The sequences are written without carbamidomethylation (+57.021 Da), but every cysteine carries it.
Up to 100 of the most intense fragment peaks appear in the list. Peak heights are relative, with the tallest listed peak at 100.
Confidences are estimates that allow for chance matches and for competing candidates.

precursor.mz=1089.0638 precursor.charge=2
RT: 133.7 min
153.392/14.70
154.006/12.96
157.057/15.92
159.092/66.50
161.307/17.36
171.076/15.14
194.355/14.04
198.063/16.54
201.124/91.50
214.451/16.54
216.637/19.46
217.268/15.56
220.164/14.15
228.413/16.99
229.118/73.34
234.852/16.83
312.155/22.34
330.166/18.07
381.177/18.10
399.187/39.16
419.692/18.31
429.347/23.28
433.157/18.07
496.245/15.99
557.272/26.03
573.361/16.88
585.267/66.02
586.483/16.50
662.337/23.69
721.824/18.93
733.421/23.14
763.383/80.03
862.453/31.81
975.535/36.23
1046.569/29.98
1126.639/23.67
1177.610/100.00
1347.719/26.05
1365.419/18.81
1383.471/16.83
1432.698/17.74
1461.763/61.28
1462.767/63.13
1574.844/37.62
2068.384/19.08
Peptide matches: {"DLTSWINGIMALVTSDELAK": "99%"}
Modified residues: none
Mass error: +2.1 ppm
Share of listed intensity explained: 65%
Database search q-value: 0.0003
Measured neutral mass: 2176.113 Da
Residues the ladder does not order: D1-L2, S4-W5, G8-I9, S15-K20
Assignments:
mz,ion
159.092,imm(W)
201.124,a2
229.118,b2
312.155,b3-H2O
330.166,b3
399.187,b4-H2O
433.157,int. TSDE
585.267,b5-H2O
662.337,y6
763.383,y7
862.453,y8
975.535,y9
1046.569,y10
1177.610,y11
1347.719,y13
1461.763,y14
1462.767,y14 isotope
1574.844,y15

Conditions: The proteins underwent trypsin digestion. Data acquired on Q Exactive.